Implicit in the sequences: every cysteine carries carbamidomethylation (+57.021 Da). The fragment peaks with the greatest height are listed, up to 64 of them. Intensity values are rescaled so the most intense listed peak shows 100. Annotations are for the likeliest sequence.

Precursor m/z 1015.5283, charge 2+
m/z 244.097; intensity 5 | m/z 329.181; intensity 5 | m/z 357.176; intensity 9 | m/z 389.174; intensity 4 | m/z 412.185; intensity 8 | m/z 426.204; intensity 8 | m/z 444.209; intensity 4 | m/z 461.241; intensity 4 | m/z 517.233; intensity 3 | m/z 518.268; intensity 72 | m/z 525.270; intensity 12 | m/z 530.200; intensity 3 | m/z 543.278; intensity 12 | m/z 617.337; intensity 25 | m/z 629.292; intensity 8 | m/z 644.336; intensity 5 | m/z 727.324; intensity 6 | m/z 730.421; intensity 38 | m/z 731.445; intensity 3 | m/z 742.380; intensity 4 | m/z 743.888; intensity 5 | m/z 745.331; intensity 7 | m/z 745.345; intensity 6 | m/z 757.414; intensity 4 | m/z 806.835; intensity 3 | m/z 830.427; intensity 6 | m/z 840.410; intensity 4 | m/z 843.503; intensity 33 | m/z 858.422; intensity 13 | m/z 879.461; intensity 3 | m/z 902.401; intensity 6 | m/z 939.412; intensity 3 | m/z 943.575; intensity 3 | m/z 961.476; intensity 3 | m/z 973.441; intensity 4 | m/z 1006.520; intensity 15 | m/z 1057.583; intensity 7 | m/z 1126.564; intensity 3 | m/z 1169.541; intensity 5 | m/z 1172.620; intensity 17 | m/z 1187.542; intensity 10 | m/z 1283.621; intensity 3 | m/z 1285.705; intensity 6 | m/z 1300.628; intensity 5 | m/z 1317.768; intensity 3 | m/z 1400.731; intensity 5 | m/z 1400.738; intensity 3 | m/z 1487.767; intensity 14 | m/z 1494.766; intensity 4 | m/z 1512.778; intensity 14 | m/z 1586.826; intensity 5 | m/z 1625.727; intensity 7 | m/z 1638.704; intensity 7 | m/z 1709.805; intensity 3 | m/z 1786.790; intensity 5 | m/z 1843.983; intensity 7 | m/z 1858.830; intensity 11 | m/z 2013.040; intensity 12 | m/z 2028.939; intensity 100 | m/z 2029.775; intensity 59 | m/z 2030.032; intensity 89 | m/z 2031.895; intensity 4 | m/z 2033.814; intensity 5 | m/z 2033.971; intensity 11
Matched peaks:
2030.032	precursor
518.268	y5
730.421	y7
843.503	y8
617.337	y6
1172.620	y11
1006.520	precursor-H2O++
1487.767	y14
1512.778	b15
858.422	b9
525.270	b6-H2O
543.278	b6
1187.542	b12
357.176	b4
426.204	b5-H2O
745.331	b8
1843.983	y18
830.427	a9
1285.705	y12
727.324	b8-H2O
1300.628	b13
329.181	a4
1586.826	y15
1169.541	b12-H2O
1494.766	b15-H2O
461.241	y4
444.209	b5
840.410	b9-H2O
973.441	b10
1400.738	y13
Possible sequences:
  DAGLSVSDIDDVILVGGQTR - high, 99%
Modified residues: none
Molecular formula: C85H144N24O33
Precursor error: +4.6 ppm
Share of listed intensity explained: 59%
Backbone bonds with an ion: 13 of 19
From protein: Chaperone protein DnaK (dnaK, P0A6Z0)
Position in protein: 326-345
Protein's organism: Escherichia coli
Residues the ladder does not order: D1-A2, G3-L4, D11-V12, G17-R20

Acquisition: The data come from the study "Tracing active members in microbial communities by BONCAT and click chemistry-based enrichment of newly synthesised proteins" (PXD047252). Species listed for the study: Saccharomyces cerevisiae and Escherichia coli str. K-12 substr. W3110. Experimental condition: extract: newly synthesised protein eluate (amino acid-blocked streptavidin beads). The proteins were cleaved with trypsin. Which instrument? Bruker Daltonics timsTOF series.